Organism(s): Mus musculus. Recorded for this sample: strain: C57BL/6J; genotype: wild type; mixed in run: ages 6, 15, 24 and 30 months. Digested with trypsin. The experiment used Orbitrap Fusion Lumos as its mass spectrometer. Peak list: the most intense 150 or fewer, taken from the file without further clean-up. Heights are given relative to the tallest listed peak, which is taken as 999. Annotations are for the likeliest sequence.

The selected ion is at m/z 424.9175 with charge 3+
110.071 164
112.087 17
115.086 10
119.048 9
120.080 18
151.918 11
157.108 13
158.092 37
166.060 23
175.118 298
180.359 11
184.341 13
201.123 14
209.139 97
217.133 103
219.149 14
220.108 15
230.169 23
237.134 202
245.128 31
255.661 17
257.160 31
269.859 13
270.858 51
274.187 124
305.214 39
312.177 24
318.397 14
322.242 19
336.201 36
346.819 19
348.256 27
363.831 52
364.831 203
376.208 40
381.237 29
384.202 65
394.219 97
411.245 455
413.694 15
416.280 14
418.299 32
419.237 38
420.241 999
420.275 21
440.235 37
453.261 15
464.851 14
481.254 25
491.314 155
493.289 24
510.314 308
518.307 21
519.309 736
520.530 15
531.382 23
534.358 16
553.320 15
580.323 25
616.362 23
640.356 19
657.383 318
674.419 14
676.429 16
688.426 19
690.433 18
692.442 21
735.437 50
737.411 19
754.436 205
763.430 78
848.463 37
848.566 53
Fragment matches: [(175.118, "y1 +R"), (274.187, "y2 +V"), (411.245, "y3 +H"), (510.314, "y4 +V"), (255.661, "y4++"), (657.383, "y5 +F"), (754.436, "y6 +P"), (420.241, "b1 +[TMTpro]-D"), (519.309, "b2 +V"), (616.362, "b3 +P"), (763.430, "b4 +F"), (157.108, "y1-H2O"), (158.092, "y1-NH3"), (257.160, "y2-NH3"), (394.219, "y3-NH3"), (493.289, "y4-NH3"), (640.356, "y5-NH3"), (737.411, "y6-NH3"), (491.314, "a2"), (735.437, "a4"), (419.237, "p-NH3+++"), (209.139, "int. VH-CO"), (217.133, "int. PF-CO"), (237.134, "int. VH"), (245.128, "int. PF"), (336.201, "int. VHV"), (384.202, "int. FVH"), (481.254, "int. PFVH"), (580.323, "int. PFVHV"), (110.071, "immonium H"), (112.087, "immonium R-NH3"), (120.080, "immonium F"), (305.214, "intact tag")]
Interpretation: [TMTpro]-DVPFVHVR
Confidence in the match: confident
PTMs: a TMTpro tag on the N-terminus
Elemental formula: C53[13C]7H94N14[15N]2O14
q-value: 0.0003
From protein: Nebulin (Neb, A0A571BF58)
Protein's organism: Mus musculus
Precursor neutral mass: 1271.731 Da